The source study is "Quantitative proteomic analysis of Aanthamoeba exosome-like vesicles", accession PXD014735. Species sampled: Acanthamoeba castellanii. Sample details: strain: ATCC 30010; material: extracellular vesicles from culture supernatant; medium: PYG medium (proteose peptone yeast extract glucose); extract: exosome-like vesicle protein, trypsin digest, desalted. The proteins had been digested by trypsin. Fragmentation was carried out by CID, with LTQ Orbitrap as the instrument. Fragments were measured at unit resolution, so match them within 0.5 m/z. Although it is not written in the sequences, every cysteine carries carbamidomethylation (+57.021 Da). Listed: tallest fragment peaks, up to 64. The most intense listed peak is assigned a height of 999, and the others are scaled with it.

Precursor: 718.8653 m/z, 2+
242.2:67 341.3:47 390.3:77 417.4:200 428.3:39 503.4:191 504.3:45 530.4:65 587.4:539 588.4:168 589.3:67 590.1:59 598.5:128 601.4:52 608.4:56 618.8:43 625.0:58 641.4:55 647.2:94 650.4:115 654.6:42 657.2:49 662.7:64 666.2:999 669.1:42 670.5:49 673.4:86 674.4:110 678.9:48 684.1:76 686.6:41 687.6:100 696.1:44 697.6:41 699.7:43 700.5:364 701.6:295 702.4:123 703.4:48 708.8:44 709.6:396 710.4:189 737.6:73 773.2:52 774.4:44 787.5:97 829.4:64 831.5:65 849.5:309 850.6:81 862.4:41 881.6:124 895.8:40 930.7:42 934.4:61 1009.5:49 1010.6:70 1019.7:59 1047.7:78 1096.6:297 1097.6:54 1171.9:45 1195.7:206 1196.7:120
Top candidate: IQVSQCAFLNTR
Probability: 90%
Lower-ranked matches: none found
Chemical formula: C61H101N19O19S | Bond coverage: 7 of 11 | Observed mass: 1435.716 Da | Cleavage: one end was not made by the enzyme | Stretches of unproven order: I1-Q2, C6-A7, N10-R12
Fragment matches: 709.6 precursor-H2O^2; 1096.6 y9; 1195.7 y10; 503.4 y4; 598.5 y10^2; 881.6 y7; 1196.7 y10 iso1; 650.4 y5; 787.5 b7; 1047.7 b9; 390.3 y3; 242.2 b2; 1097.6 y9 iso1; 1009.5 y8; 341.3 b3; 504.3 y4 iso1; 428.3 b4